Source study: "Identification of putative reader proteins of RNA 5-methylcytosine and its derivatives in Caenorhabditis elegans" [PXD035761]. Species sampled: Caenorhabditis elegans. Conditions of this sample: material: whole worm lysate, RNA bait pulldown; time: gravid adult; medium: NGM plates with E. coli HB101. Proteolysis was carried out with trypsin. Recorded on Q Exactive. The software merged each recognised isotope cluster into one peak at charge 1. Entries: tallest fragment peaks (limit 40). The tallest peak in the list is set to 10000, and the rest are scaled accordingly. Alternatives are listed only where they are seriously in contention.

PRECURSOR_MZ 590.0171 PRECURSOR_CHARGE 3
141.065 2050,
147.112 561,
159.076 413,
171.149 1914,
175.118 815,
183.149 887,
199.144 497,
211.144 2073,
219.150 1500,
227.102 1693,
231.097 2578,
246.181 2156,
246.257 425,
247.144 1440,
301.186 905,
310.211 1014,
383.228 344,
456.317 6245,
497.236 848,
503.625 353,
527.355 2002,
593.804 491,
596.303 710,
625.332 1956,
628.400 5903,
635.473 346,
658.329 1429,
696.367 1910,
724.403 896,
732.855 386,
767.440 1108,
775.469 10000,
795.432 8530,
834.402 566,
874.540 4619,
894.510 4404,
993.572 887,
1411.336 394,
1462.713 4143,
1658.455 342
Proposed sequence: GLKPEGGGVVVFTAPIVK [high]
Elemental formula: C83H138N20O22; Mass error: +0.0 ppm; Share of listed intensity explained: 76%; Bonds covered: 9 of 17; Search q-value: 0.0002; Protein match: Probable RNA 3'-terminal phosphate cyclase-like protein (ZK1127.5, Q23400); Order not fixed by the main ion series: G1-G8, P15-I16
Assigned peaks:
- 147.112: y1
- 246.181: y2
- 456.317: y4
- 527.355: y5
- 628.400: y6
- 775.469: y7
- 874.540: y8
- 696.367: b8
- 795.432: b9
- 894.510: b10
- 993.572: b11
- 767.440: a9
- 171.149: int. VV-CO
- 183.149: int. PI-CO
- 199.144: int. VV
- 211.144: int. PI
- 219.150: int. VF-CO
- 227.102: int. PE
- 247.144: int. VF
- 310.211: int. PIV
- 383.228: int. TAPI
- 497.236: int. PEGGGV